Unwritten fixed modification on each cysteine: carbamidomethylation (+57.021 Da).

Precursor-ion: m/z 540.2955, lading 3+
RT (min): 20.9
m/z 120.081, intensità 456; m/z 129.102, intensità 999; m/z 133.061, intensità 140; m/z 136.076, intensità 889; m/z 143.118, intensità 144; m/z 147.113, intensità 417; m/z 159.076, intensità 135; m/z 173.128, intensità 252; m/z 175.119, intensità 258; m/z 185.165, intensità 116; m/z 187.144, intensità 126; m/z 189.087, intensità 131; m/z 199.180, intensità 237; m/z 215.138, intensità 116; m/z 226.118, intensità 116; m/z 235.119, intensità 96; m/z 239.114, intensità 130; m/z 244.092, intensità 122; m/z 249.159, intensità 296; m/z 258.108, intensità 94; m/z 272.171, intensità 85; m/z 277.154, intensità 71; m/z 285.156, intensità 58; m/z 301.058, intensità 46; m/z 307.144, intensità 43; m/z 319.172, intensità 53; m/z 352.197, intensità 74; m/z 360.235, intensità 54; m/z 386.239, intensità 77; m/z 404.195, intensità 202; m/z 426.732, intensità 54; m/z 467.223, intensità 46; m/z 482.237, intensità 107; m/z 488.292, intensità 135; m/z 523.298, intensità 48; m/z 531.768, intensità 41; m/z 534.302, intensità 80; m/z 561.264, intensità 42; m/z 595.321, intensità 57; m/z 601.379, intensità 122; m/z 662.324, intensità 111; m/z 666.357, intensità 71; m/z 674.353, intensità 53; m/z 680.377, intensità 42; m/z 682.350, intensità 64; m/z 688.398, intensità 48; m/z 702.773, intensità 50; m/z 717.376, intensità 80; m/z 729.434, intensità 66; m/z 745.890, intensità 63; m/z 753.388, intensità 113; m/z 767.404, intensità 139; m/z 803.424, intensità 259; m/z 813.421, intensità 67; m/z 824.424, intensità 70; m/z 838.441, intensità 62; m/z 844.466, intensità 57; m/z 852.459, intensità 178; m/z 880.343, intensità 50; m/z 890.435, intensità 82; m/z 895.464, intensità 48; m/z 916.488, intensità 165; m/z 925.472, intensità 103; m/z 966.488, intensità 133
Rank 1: KGSNFQLDQLQGRK (99%)
PTMs: none
Calculated mass: 1617.8587 Da
Explained intensity: 30%
Cleavages seen: 9 of 13
Order not fixed by the main ion series: S3-Q6, G12-R13
Fragment annotation:
immonium F: 120.081
y1-H2O: 129.102
y1: 147.113
y3: 360.235
y4: 488.292
y9-H2O²⁺: 534.302
y5: 601.379
b6: 662.324
y12²⁺: 717.376
y6: 729.434
y13²⁺: 745.890
y7: 844.466
b8: 890.435

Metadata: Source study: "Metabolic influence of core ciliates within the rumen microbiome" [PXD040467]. The sample is from Bos taurus. Sample conditions: material: rumen fluid; extract: SDS lysate, in-gel tryptic digest. Enzymatic digestion was performed using trypsin. Tandem mass spectra were obtained on Q Exactive HF.